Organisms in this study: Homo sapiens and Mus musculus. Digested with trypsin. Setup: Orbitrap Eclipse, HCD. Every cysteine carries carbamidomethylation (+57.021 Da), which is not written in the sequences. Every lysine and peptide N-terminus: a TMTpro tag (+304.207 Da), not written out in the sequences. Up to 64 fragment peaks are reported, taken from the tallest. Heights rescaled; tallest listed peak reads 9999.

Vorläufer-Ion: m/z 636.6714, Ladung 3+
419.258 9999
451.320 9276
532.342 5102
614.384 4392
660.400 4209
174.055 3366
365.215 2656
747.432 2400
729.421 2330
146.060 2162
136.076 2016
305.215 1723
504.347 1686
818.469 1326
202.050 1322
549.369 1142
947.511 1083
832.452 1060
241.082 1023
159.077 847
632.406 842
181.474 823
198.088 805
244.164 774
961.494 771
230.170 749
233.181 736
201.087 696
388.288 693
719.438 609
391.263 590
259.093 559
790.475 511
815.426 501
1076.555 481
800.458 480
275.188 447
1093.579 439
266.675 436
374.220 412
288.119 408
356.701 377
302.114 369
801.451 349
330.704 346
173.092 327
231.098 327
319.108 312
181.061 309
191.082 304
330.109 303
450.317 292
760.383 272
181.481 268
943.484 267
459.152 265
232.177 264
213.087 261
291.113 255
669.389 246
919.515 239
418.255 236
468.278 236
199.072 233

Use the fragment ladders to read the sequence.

The precursor is at m/z 636.6714, its charge is 3+, and its neutral mass is 1906.992 Da.

y series, read from the C-terminus, starting from water plus a proton (19.018):
y1 451.320: +432.302 = K(+304.21)
y2 614.384: +163.064 = Y
y 832.452: +218.068 = tentatively A + M(+15.99), or M + S, order unknown
y 961.494: +129.042 = E
Delta mass, final y ion to intact peptide (MH+): 946.51 = a gap, not read here

b series, read from the N-terminus, beginning at a proton (1.007):
b1 419.258: +418.251 = N with the terminal +304.21
b2 532.342: +113.084 = L/I
b3 660.400: +128.058 = Q
b4 747.432: +87.032 = S
b5 818.469: +71.037 = A
b6 947.511: +129.042 = E
b7 1076.555: +129.044 = E
Gap from the last b ion to MH+ - H2O: 813.43 = a gap, not read here

That gives NLQSAEE<218.068>YK; these steps do not settle the rest. I and L are not distinguished.

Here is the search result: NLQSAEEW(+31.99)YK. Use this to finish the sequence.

218.068 = W(+31.99) (calculated 218.069)
Whole peptide: calculated 1906.992 Da, measured 1906.992.

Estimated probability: 0.90
Peak identities:
- 451.320: y1
- 614.384: y2
- 832.452: y3
- 961.494: y4
- 419.258: b1
- 532.342: b2
- 660.400: b3
- 747.432: b4
- 818.469: b5
- 947.511: b6
- 1076.555: b7
- 815.426: y3-NH3
- 943.484: y4-H2O
- 729.421: b4-H2O
- 800.458: b5-H2O
- 801.451: b5-NH3
- 391.263: a1
- 504.347: a2
- 632.406: a3
- 719.438: a4
- 790.475: a5
- 919.515: a6
- 159.077: int. SA
- 173.092: int. AE-CO
- 201.087: int. AE
- 231.098: int. EE-CO
- 241.082: int. EE-H2O
- 259.093: int. EE
- 288.119: int. SAE
- 136.076: Imm-Y
- 305.215: cleaved tag